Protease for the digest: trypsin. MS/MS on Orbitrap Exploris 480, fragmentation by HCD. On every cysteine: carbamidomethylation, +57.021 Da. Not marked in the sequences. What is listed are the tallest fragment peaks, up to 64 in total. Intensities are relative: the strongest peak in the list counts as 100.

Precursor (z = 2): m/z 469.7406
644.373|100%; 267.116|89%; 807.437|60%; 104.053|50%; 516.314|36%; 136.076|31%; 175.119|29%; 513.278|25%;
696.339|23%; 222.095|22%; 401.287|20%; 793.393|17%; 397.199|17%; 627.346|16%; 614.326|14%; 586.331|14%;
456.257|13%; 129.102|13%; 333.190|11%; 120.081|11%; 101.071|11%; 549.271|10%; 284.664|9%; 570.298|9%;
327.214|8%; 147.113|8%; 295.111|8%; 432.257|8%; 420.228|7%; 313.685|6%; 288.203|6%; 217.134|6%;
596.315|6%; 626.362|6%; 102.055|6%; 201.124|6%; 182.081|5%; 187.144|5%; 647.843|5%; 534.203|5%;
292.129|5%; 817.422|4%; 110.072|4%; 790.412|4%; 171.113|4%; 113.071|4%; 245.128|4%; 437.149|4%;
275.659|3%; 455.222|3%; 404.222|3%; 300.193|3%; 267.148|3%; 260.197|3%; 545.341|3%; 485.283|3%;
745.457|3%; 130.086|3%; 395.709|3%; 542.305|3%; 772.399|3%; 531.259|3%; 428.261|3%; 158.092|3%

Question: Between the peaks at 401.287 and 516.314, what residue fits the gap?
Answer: That is a gap of 115.027, so it matches aspartate (D) (residue mass 115.027).

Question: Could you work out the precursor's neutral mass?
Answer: 937.467 Da, where the mass equals 2 times (m/z − 1.00728).

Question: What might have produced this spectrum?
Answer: MYQDLIR
How sure: secure

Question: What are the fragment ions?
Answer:
  175.119 y_1
  288.203 y_2
  401.287 y_3
  516.314 y_4
  644.373 y_5
  807.437 y_6
  404.222 y_6^2
  295.111 b_2
  158.092 y_1-NH3
  626.362 y_5-H2O
  627.346 y_5-NH3
  313.685 y_5-H2O^2
  790.412 y_6-NH3
  395.709 y_6-NH3^2
  267.116 a_2
  292.129 int YQ
  101.071 Q immonium
  104.053 M immonium
  136.076 Y immonium
Looks chimeric with: RAVEGTPFECLK (3+), giving y_1 147.113, y_2 260.197, b_3 327.214, y_3 420.228, b_4 456.257, b_5 513.278, y_4 549.271, b_6 614.326, y_5 696.339, y_6 793.393